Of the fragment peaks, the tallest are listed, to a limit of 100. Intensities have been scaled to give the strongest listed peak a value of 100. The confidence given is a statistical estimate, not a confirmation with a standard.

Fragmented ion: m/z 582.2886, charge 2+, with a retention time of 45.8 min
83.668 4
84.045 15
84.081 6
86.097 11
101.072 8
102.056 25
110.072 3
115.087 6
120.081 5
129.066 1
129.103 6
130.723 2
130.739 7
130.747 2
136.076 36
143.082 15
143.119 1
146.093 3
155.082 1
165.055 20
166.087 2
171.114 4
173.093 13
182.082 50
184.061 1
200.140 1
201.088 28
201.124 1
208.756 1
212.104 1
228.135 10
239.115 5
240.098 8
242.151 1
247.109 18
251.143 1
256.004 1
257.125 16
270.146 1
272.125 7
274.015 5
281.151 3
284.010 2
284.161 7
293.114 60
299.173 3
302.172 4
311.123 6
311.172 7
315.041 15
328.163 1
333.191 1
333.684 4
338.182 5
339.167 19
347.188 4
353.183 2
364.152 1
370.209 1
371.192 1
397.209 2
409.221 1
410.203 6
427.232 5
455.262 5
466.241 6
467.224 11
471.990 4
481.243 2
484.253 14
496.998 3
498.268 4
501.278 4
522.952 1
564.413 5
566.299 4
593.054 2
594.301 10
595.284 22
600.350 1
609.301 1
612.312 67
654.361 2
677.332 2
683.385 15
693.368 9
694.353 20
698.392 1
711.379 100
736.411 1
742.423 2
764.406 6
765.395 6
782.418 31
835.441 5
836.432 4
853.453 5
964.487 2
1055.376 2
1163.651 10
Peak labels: y1 182.082, y2 311.123, b2 257.125, b4 484.253, b5 612.312, b6 711.379, b7 782.418, b8 853.453, y2-H2O 293.114, y3-H2O 364.152, b2-H2O 239.115, b2-NH3 240.098, b3-H2O 338.182, b3-NH3 339.167, b4-H2O 466.241, b4-NH3 467.224, b5-H2O 594.301, b5-NH3 595.284, b6-H2O 693.368, b6-NH3 694.353, b7-H2O 764.406, b7-NH3 765.395, b8-H2O 835.441, b8-NH3 836.432, b9-H2O 964.487, a1 101.072, a6 683.385, internal AA-CO 115.087, internal AA 143.082, internal VA-CO 143.119, internal VA 171.114, internal AE-CO 173.093, internal QV-CO 200.140, internal AE 201.088, internal QV 228.135, internal VAA 242.151, internal AAE 272.125, internal QVA 299.173, internal QVAA 370.209, internal VAAE 371.192, internal QQVA 427.232, internal VQQV 455.262, immonium E-H2O 84.045, immonium E 102.056, immonium Y 136.076
Sequence: QQVQQVAAEY [99%]
Elemental formula: C50H78N14O18
Calculated mass: 1162.5619 Da
Error: +0.7 ppm
Species: Homo sapiens
Measured neutral mass: 1162.563 Da

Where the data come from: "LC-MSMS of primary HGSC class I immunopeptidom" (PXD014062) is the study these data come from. The sample was sourced from Homo sapiens. Sample conditions: material: ovarian tumor tissue; clinical group: high-grade serous ovarian carcinoma; extract: MHC class I immunoprecipitated peptides (W6/32). Sample preparation did not include digestion with a protease. The instrument in this experiment was Q Exactive HF.